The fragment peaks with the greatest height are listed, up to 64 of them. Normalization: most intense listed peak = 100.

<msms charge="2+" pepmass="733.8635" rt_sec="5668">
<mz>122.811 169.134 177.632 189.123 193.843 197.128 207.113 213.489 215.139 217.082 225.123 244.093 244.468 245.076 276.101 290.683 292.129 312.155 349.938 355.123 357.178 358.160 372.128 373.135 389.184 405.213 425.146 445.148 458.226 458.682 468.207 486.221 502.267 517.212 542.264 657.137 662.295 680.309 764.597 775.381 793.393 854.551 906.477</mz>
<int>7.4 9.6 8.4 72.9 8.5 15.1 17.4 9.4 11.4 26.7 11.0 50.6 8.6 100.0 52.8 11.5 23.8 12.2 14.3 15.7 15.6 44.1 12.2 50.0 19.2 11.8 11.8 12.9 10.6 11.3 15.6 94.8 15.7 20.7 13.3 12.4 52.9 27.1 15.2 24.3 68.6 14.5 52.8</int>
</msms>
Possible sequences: {"SFGLM[+15.9949]QIIGADELG": "fairly high"}
PTMs: oxidation on M5
Chemical formula: C64H103N15O22S
Calculated monoisotopic mass: 1465.7123 Da
Error: +0.1 ppm
Intensity explained: 74%
Cleavages seen: 6 of 13
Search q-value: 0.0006
Protein: SCP-2 sterol transfer family protein (THSYN_06835, A0A2K8U521)
Observed mass: 1465.712 Da
Peak labels: 245.076 [int. DE]; 486.221 [y5-H2O]; 189.123 [y2]; 793.393 [b7]; 662.295 [b6-H2O]; 906.477 [b8]; 276.101 [int. M[+15.9949]Q]; 244.093 [int. GAD]; 373.135 [int. GADE]; 358.160 [int. DEL]; 680.309 [b6]; 217.082 [int. DE-CO]; 775.381 [b7-H2O]; 292.129 [b3]; 389.184 [int. LM[+15.9949]Q]; 207.113 [a2]; 502.267 [int. LM[+15.9949]QI]; 357.178 [int. IGAD]; 405.213 [b4]

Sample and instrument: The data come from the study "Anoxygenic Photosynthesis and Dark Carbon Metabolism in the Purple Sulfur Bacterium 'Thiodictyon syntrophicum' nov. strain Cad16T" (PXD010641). Sample: Candidatus Thiodictyon syntrophicum str. Cad16. Cell pellets lysed in sodium deoxycholate, sonicated, digested with iST kit; nanoLC C18 column, Q Exactive DDA, label-free quantification with MaxQuant. The protein sample was treated with trypsin for digestion. The peptide ions were fragmented by HCD; the mass spectrometer was Q Exactive.